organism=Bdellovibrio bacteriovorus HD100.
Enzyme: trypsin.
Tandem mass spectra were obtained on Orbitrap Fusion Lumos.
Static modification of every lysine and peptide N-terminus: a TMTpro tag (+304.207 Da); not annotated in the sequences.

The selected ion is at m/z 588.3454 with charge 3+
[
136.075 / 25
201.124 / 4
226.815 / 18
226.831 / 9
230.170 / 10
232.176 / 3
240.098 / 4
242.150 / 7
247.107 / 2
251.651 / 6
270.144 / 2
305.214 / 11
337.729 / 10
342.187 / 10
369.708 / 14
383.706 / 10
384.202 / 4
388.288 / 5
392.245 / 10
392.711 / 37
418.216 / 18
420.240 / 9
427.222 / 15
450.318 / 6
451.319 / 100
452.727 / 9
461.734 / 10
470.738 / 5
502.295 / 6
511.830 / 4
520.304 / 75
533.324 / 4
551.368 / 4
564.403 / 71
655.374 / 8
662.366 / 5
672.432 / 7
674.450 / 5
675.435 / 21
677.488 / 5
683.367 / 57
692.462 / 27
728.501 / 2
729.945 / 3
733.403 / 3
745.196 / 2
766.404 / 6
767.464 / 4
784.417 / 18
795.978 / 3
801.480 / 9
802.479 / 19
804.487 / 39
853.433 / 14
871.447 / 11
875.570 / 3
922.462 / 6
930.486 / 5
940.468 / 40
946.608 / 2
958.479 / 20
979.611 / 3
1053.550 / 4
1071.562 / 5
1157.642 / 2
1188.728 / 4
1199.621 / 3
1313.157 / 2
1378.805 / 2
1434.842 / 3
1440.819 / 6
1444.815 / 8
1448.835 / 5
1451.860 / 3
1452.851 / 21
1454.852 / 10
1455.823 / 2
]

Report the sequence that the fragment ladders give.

The neutral mass calculated from the precursor m/z 588.3454 and charge 3+ is 1762.014 Da.

Here is the y series, read from the C-terminus and starting from water plus a proton (19.018):
y1 451.319: +432.301 = K(+304.21)
y2 564.403: +113.084 = L/I
y3 692.462: +128.059 = Q
y? 979.611: +287.149 = a gap (could be M + R, in either order)
Whole peptide (MH+) minus the last y ion: 783.41 = a gap (residues unknown)

The b ions, taken from the N-terminus, build up from a proton (1.007):
b1 392.245: +391.238 = S with the terminal +304.21
b2 520.304: +128.059 = Q
b3 683.367: +163.063 = Y
b4 784.417: +101.050 = T
b5 871.447: +87.030 = S
b6 958.479: +87.032 = S
b7 1071.562: +113.083 = L/I
b8 1199.621: +128.059 = Q
Going from the last b ion to the whole peptide (MH+ minus water): 545.39 = a gap (could be K(+304.21) + L/I, in either order)

Peptide matched to the spectrum: SQYTSSLQLK, computed mass 1762.012 Da. Telling L from I takes more than these masses.

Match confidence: confident, 99%
Interpreted peaks: 451.319 y1 +K | 564.403 y2 +L | 692.462 y3 +Q | 979.611 y6 +SSL | 392.245 b1 +S | 520.304 b2 +Q | 683.367 b3 +Y | 784.417 b4 +T | 871.447 b5 +S | 958.479 b6 +S | 1071.562 b7 +L | 1199.621 b8 +Q | 674.450 y3-H2O | 675.435 y3-NH3 | 502.295 b2-H2O | 766.404 b4-H2O | 853.433 b5-H2O | 940.468 b6-H2O | 1053.550 b7-H2O | 655.374 a3 | 930.486 a6 | 201.124 int. SL | 242.150 int. LQ | 136.075 Imm-Y | 305.214 cleaved tag